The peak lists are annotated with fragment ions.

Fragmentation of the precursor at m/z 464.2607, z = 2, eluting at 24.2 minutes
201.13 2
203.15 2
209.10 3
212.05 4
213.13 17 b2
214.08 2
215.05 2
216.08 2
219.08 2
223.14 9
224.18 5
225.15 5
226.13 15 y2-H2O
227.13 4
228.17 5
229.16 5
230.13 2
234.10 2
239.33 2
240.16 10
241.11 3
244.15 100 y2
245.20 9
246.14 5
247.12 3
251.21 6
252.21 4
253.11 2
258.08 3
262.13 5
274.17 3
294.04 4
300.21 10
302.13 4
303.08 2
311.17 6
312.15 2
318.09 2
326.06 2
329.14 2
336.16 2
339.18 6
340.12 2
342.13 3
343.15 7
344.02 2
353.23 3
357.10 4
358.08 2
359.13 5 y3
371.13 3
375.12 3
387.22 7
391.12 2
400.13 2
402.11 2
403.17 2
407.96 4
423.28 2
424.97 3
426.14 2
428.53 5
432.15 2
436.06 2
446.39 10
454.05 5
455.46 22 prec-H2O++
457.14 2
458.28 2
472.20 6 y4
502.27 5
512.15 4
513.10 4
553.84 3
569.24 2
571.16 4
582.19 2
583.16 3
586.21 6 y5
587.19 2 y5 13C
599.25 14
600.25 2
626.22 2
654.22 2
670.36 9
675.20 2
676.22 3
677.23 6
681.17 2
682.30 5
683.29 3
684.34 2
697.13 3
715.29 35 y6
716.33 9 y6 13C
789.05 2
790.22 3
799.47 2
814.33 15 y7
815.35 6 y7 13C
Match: IVENIDPK
Certainty: 99%
Runners-up: -
Modifications: none
Chemical formula: C41H70N10O14
Monoisotopic mass: 926.5073 Da
Mass error: -0.5 ppm
Explained intensity: 43%
Bonds covered: 6 of 7
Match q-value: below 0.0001
Protein's organism: Bacillus subtilis
Neutral mass: 926.507 Da

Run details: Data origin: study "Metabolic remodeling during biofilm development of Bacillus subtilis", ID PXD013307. The origin of the sample is Bacillus subtilis subsp. subtilis NCIB 3610 = ATCC 6051 = DSM 10. Experimental condition: strain: NCIB 3610; material: pellicle biofilm cells; time: 32 h. Protein digestion was performed with trypsin. Precursors were fragmented using HCD. Fragment m/z values are accurate only to about 0.5.